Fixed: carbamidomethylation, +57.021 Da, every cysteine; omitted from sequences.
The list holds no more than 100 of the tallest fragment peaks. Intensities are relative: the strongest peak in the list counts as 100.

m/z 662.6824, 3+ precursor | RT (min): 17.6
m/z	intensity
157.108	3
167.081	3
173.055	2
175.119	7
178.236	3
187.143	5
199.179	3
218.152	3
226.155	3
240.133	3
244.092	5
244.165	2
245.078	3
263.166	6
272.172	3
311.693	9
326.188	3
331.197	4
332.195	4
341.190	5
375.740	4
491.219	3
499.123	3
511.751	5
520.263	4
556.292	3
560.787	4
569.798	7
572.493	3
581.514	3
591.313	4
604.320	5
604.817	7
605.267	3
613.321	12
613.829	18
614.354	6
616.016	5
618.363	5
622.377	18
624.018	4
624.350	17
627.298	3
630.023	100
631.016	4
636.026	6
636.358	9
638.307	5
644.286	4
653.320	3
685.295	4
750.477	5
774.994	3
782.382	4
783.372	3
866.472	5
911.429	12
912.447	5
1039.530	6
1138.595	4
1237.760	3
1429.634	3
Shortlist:
#1 AGLREGS(+79.97)EEKVKPPRPR | 99%
Modifications: phosphorylation on S7
Mass error: +2.3 ppm
Share of listed intensity explained: 48%
Bond coverage: 6 of 16
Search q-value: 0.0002
Source protein: Band 4.1-like protein 1 (Epb41l1, Q9Z2H5)
Residues: 558-574
Observed mass: 1985.025 Da
Residues the ladder does not order: A1-S7, E8-V11, P14-R15
Labelled peaks: {"175.119": "y1 +R", "272.172": "y2 +P", "263.166": "y4(2+) +PR", "622.377": "y5 +P", "311.693": "y5(2+)", "750.477": "y6 +K", "375.740": "y6(2+)", "618.363": "y10(2+)", "157.108": "y1-H2O", "782.382": "b8-H3PO4", "911.429": "b9-H3PO4", "1039.530": "b10-H3PO4", "520.263": "b10-H3PO4(2+)", "1138.595": "b11-H3PO4", "569.798": "b11-H3PO4(2+)", "630.023": "p-H3PO4(3+)", "226.155": "KP internal"}

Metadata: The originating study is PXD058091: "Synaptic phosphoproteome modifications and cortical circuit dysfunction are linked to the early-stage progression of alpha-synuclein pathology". The sample was obtained from Mus musculus. Sample details: strain: C57; material: sensorimotor cortex homogenate; treatment: monomeric alpha-synuclein (control); time: 3 months post-injection; extract: phosphopeptide enrichment (PolyMAC). The proteins were cleaved with trypsin. Instrument used: Orbitrap Fusion Lumos. Fragmentation used: HCD.